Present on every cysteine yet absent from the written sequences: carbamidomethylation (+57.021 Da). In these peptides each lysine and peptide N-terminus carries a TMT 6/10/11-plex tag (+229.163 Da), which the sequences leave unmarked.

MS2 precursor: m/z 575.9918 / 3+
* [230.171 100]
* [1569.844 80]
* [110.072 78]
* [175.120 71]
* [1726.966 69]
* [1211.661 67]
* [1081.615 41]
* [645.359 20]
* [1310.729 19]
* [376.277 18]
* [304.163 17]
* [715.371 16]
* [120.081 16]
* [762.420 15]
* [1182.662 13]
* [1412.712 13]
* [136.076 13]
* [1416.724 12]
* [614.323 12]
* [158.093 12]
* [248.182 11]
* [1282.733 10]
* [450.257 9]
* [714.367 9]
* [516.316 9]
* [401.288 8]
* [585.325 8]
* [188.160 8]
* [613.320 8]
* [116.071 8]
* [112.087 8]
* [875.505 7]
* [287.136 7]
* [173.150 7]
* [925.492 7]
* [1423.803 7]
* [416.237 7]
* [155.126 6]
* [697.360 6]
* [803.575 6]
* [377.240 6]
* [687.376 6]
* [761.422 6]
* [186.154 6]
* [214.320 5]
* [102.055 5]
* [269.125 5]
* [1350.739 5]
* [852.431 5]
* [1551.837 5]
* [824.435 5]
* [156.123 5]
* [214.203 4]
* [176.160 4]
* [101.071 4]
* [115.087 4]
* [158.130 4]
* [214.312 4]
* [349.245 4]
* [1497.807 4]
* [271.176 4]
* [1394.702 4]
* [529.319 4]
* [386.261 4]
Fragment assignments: 175.120 -> y1, 304.163 -> y2, 516.316 -> y4, 645.359 -> y5, 377.240 -> b1, 1081.615 -> b5, 158.093 -> y1-17, 287.136 -> y2-17, 349.245 -> a1, 102.055 -> imm(E), 112.087 -> imm(R-17), 120.081 -> imm(F), 230.171 -> whole tag
Interpretation: FKTMDEVIER - 0.99
PTMs: only the fixed ones
Chemical formula: C71[13C]8H130N16[15N]2O22S
Monoisotopic mass: 1724.9537 Da
Matched intensity: 33%
Backbone bonds with an ion: 5 of 9
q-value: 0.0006
Protein match: Retinal dehydrogenase 2 (ALDH1A2, O94788)
Residues: 428-437
Organism: Homo sapiens
Neutral mass: 1724.954 Da

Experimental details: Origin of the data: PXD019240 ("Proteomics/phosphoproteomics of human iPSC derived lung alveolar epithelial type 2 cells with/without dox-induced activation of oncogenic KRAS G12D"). The sample was obtained from Homo sapiens. The sample: strain: iPSC line with NKX2-1 GFP and SFTPC tdTomato reporters; material: iPSC-derived alveolar epithelial type 2 cells; genotype: doxycycline-inducible KRAS G12D in AAVS1; extract: whole proteome; tmt mix: doxycycline vs vehicle. Digest: trypsin. Source instrument: Q Exactive HF-X. These are deconvoluted peaks, so an ion of higher charge, the precursor included, can appear at its 1+ m/z.